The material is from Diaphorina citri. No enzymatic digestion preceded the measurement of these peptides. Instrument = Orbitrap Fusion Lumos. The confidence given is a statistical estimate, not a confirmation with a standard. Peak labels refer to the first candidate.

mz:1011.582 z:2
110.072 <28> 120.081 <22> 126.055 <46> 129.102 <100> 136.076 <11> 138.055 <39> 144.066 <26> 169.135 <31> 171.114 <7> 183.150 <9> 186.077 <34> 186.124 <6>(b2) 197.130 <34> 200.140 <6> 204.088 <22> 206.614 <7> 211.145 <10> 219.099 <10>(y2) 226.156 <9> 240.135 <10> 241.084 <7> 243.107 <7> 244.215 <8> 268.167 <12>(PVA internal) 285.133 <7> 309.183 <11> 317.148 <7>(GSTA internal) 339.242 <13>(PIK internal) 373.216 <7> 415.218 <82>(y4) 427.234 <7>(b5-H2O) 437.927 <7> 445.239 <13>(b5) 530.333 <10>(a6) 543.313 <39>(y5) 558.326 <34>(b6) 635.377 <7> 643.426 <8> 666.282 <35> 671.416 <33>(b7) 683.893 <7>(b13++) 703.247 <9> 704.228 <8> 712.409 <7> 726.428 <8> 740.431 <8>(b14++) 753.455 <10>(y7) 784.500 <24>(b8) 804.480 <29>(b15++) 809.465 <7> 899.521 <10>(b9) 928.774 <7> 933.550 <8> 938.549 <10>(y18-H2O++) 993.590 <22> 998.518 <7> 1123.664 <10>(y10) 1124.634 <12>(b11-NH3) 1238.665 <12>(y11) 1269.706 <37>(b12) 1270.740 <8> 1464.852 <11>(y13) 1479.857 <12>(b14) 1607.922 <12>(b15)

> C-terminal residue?
E = glutamate.

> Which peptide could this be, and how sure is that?
KGSTAILLDKNQPIKPVAE
Confidence in the match: 99%

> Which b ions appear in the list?
b2, b5, b6, b7, b8, b9, b12, b13, b14 and b15.

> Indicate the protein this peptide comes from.
Uncharacterized protein LOC103524647 isoform X1 (LOC103524647, A0A1S3DUM4), residues 31 to 49.